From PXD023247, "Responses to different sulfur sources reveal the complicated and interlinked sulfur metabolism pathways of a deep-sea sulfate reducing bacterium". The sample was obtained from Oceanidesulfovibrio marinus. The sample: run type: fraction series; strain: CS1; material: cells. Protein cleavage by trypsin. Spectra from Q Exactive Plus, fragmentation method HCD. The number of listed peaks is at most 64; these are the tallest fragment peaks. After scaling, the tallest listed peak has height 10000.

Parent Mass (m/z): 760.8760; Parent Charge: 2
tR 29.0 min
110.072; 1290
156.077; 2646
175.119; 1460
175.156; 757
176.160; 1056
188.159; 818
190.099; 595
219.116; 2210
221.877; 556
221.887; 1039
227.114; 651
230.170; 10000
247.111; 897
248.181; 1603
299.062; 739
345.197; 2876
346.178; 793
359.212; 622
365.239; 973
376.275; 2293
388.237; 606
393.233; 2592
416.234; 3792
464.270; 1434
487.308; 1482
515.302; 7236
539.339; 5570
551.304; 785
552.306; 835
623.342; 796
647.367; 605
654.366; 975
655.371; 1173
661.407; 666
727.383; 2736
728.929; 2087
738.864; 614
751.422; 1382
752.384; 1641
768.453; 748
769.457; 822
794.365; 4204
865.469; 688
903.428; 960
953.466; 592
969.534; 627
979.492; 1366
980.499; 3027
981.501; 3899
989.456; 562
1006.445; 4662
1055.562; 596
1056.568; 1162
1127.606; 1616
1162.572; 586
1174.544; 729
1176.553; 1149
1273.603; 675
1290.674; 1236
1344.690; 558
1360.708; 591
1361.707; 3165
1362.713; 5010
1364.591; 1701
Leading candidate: [TMT6plex]-DAVPDC[Carbamidomethyl]IMGTGR (fairly high)
PTMs: a TMT 6/10/11-plex tag on the N-terminus and carbamidomethylation on C6
Formula: C59[13C]4H106N17[15N]O21S2
Theoretical neutral mass: 1519.7326 Da
Error: +3.2 ppm
Protein: Malate dehydrogenase (DQK91_21620, A0A6P1ZBZ7)
Protein positions: 297-308
Organism: Oceanidesulfovibrio marinus
Measured neutral mass: 1519.737 Da
Residues whose order the peaks leave open: P4-D5, C6-G11
Annotation:
mz,ion
175.119,y1
230.170,whole tag
345.197,b1
388.237,a2
416.234,b2
487.308,a3
515.302,b3
727.383,b5
794.365,y7
1006.445,y9
1176.553,y11